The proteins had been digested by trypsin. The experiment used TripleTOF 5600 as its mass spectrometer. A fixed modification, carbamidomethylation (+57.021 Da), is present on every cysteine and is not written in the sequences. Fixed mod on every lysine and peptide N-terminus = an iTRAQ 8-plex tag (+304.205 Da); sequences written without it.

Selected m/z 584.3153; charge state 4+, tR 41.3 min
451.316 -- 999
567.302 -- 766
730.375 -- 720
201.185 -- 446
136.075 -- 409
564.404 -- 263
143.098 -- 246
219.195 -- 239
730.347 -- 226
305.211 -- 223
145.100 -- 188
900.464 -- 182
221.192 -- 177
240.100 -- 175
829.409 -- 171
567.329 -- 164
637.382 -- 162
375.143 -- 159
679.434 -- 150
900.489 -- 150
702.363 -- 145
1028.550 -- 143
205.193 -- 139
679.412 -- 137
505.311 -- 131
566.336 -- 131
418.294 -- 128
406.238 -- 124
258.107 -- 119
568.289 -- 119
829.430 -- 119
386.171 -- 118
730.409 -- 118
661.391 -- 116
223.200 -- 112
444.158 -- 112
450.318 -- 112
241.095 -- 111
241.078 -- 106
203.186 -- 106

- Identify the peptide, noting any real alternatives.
  FDYVAQQEQELDIK
Certainty: 0.99

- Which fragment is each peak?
  - 136.075: Y immonium
- 386.171: internal QQE
- 451.316: y1
- 564.404: y2
- 567.302: b2
- 679.434: y3
- 702.363: a3
- 730.375: b3
- 829.430: b4
- 900.489: b5
- 1028.550: b6

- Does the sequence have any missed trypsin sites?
  Missed sites: 0.

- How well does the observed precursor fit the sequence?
  Taking 584.3164 as the calculated m/z, the error equals -1.9 ppm.

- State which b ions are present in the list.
  b2, b3, b4, b5 and b6.